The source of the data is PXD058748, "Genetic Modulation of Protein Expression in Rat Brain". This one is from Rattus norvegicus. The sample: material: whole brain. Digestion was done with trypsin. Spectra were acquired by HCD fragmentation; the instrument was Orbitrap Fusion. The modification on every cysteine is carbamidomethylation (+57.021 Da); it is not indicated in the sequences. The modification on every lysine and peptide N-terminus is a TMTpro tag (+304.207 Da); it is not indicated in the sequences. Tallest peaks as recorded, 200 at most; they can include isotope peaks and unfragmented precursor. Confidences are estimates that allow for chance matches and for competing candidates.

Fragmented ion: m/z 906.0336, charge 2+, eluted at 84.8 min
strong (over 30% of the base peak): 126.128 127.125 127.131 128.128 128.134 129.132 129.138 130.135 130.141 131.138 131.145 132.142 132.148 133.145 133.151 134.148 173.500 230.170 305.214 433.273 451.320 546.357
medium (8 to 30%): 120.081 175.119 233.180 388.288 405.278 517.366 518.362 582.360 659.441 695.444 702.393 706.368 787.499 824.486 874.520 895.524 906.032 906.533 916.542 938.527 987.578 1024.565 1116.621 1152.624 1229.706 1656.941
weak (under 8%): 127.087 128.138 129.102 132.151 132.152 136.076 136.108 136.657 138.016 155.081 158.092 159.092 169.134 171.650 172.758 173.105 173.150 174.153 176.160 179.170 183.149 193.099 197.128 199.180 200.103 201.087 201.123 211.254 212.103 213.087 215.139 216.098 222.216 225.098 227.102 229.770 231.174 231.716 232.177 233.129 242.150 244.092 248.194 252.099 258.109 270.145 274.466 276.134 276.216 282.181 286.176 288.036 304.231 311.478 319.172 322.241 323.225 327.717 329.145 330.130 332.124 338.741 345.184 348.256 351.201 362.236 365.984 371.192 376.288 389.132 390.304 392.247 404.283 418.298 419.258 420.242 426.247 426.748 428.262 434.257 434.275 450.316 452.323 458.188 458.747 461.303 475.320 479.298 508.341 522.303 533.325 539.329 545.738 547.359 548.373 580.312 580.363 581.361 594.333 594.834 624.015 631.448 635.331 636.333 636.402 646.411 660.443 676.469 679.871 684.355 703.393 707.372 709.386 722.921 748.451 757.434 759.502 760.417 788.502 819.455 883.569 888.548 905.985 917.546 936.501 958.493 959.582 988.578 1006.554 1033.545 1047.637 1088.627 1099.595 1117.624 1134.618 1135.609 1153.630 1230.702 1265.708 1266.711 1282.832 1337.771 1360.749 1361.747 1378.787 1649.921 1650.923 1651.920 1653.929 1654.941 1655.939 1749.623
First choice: QLLQEAEIMK
Probability correct: 0.99
Chemical formula: C68[13C]14H141N15[15N]4O23S; Theoretical neutral mass: 1810.0520 Da; Precursor error: +0.4 ppm; Intensity explained: 78%; Bond coverage: 9 of 9; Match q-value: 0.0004; Taxon: Rattus norvegicus; Precursor neutral mass: 1810.053 Da; Order not fixed by the main ion series: none
Explained peaks:
ion	m/z
reporter ion	129.132
reporter ion	126.128
reporter ion	133.145
reporter ion	127.131
reporter ion	127.125
reporter ion	132.148
reporter ion	130.135
reporter ion	128.128
reporter ion	130.141
reporter ion	132.142
reporter ion	129.138
reporter ion	131.138
reporter ion	133.151
reporter ion	134.148
reporter ion	131.145
reporter ion	128.134
b1	433.273
y1	451.320
b2	546.357
tag ion	305.214
y2	582.360
b3	659.441
parent 2+	906.032
b7	1116.621
b4	787.499
y3	695.444
parent 2+ isotope	906.533
b5	916.542
y5	895.524
b8	1229.706
b6	987.578
a2	518.362
a1	405.278
y7	1152.624
y6	1024.565
y4	824.486
b7 isotope	1117.624
y9	1378.787
internal LQ	242.150
b3 isotope	660.443
y1 isotope	452.323
y8	1265.708
b5 isotope	917.546
b7-NH3	1099.595
a5	888.548
b8 isotope	1230.702
a7	1088.627
a4	759.502
y7 isotope	1153.630
b6 isotope	988.578
internal EA	201.087
b1 isotope	434.275
internal LQE	371.192
a6	959.582
a3	631.448
y6-H2O	1006.554
b9 isotope	1361.747
b4 isotope	788.502
y7-NH3	1135.609
reporter ion	132.151
internal QEAE	458.188
b2 isotope	547.359
y8 isotope	1266.711
internal QE	258.109
internal QEA	329.145
b9	1360.749
y7-H2O	1134.618
internal EAE	330.130
reporter ion	128.138
reporter ion	132.152